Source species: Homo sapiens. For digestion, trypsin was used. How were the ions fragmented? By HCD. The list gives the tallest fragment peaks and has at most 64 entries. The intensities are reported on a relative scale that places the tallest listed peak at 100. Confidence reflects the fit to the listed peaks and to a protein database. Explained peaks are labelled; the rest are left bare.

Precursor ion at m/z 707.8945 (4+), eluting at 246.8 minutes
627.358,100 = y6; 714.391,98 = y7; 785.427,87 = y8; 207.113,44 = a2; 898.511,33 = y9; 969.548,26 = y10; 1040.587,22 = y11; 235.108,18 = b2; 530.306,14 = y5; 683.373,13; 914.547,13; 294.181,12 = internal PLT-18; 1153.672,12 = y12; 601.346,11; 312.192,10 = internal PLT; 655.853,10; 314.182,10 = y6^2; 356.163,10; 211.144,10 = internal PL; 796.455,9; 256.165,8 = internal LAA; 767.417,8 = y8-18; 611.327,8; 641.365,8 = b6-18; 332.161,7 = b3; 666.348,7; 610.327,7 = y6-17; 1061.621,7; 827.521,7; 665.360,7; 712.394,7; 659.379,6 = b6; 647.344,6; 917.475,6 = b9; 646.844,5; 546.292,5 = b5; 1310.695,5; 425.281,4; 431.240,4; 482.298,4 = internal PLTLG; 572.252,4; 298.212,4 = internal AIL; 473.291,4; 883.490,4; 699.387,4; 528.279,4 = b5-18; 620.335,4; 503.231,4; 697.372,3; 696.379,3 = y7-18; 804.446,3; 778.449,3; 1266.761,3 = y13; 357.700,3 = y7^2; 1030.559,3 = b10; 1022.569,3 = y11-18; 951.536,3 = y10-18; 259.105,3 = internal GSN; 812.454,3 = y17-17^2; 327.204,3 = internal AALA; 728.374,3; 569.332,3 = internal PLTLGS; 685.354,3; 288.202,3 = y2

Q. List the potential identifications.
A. AYPLTLGSNIGTTTTAILAALASPGNALR
Certainty: very strong

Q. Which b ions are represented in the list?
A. b2, b3, b5, b6, b9 and b10.

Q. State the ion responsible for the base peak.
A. That peak, m/z 627.358, is y6: the last 6 residues (PGNALR), charge 1+.

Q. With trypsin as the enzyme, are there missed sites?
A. None were missed.

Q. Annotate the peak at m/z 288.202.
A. The peak at m/z 288.202 belongs to y2, i.e. the last 2 residues (LR), charge 1+.